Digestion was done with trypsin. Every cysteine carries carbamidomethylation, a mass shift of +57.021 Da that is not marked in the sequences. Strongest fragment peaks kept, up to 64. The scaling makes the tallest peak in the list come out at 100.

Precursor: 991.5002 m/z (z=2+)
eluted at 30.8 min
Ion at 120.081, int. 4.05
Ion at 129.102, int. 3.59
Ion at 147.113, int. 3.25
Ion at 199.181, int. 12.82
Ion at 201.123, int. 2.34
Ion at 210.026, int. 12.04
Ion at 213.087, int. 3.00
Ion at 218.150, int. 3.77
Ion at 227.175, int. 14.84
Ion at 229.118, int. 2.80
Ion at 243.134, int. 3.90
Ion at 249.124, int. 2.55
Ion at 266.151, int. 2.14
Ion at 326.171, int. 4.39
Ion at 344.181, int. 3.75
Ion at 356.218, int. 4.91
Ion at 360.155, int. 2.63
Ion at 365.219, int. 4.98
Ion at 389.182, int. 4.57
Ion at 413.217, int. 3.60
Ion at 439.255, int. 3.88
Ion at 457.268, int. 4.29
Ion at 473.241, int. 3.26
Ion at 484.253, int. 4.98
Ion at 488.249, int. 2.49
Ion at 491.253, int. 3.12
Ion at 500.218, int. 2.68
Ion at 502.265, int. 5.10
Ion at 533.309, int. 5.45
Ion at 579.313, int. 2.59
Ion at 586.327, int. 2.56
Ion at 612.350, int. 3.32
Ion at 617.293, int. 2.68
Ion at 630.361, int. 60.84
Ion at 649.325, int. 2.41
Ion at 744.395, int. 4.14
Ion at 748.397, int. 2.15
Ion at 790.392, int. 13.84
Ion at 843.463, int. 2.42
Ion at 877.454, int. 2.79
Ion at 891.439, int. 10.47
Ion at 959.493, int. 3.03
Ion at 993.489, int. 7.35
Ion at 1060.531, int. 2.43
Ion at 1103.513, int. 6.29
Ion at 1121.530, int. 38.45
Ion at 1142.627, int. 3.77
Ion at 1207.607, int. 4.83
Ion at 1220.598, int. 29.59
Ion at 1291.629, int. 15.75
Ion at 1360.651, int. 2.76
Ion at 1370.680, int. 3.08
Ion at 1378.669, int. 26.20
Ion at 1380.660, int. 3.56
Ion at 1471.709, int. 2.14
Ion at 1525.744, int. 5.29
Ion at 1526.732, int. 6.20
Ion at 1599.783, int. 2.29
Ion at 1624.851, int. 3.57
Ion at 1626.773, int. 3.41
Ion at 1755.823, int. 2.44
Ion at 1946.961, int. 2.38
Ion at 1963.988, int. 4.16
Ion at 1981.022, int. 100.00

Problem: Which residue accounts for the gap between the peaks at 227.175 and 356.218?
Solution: It works out to 129.043, which fits glutamate (E) (residue mass 129.043).

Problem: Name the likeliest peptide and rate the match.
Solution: ILETFSAVETTCPPAFAK
Match probability: 99%

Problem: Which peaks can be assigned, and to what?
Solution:
  120.081 immonium F
  129.102 y1-H2O
  147.113 y1
  199.181 a2
  201.123 y2-NH3
  218.150 y2
  227.175 b2
  229.118 int(VE)
  243.134 int(LE)
  249.124 int(TF)
  266.151 int(PPA)
  326.171 int(LET-H2O)
  344.181 int(LET)
  356.218 b3
  365.219 y3
  413.217 int(PPAF)
  439.255 b4-H2O
  457.268 b4
  484.253 int(PPAFA)
  491.253 int(LETF)
  533.309 y5
  586.327 b5-H2O
  630.361 y6
  744.395 b7-H2O
  790.392 y7
  843.463 b8-H2O
  891.439 y8
  1103.513 y10-H2O
  1121.530 y10
  1220.598 y11
  1291.629 y12
  1360.651 y13-H2O
  1378.669 y13
  1525.744 y14
  1599.783 b15-H2O
  1626.773 y15
  1755.823 y16

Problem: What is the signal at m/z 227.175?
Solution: The peak at m/z 227.175 comes from b2, that is, the first 2 residues (IL), charge 1+.

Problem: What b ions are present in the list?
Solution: b2, b3 and b4.

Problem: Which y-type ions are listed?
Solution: y1, y2, y3, y5, y6, y7, y8, y10, y11, y12, y13, y14, y15 and y16.

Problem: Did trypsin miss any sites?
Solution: It has none.